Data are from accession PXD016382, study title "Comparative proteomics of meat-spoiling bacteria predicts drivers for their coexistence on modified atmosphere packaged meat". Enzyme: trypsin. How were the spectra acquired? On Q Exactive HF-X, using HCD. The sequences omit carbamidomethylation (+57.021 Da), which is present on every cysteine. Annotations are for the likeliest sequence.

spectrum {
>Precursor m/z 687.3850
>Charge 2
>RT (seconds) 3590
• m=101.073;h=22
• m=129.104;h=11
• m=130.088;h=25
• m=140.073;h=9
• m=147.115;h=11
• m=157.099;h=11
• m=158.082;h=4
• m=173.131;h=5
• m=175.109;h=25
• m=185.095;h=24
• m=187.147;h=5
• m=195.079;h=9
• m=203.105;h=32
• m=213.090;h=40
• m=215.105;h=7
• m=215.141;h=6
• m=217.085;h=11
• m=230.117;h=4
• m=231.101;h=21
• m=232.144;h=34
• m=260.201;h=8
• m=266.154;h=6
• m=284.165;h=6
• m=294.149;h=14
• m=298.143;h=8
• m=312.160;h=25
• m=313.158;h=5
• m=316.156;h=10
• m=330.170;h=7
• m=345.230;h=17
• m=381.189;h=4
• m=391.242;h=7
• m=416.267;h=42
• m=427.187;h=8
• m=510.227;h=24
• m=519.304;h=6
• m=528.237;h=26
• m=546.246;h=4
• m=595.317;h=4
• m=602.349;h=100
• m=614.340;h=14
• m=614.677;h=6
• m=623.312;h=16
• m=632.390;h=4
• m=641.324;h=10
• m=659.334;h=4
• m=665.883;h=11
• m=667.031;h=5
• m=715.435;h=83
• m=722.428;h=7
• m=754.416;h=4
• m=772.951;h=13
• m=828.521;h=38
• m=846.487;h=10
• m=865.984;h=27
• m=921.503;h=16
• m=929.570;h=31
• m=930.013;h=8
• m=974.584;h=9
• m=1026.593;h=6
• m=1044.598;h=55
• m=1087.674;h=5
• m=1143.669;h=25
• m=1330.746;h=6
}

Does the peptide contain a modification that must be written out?
No, nothing to report.

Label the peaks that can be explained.
232.144 (y_2 +GR); 345.230 (y_3 +I); 416.267 (y_4 +A); 602.349 (y_5 +W); 715.435 (y_6 +I); 828.521 (y_7 +L); 929.570 (y_8 +T); 1044.598 (y_9 +D); 1143.669 (y_10 +V); 231.101 (b_2 +ET); 330.170 (b_3 +V); 546.246 (b_5 +DT); 659.334 (b_6 +L); 1026.593 (y_9-H2O); 213.090 (b_2-H2O); 312.160 (b_3-H2O); 427.187 (b_4-H2O); 528.237 (b_5-H2O); 641.324 (b_6-H2O); 203.105 (a_2); 187.147 (internal-TL-CO); 215.105 (internal-VD); 215.141 (internal-TL); 217.085 (internal-DT); 298.143 (internal-TVD-H2O); 316.156 (internal-TVD)

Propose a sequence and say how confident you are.
ETVDTLIWAIGR
Confidence: 0.99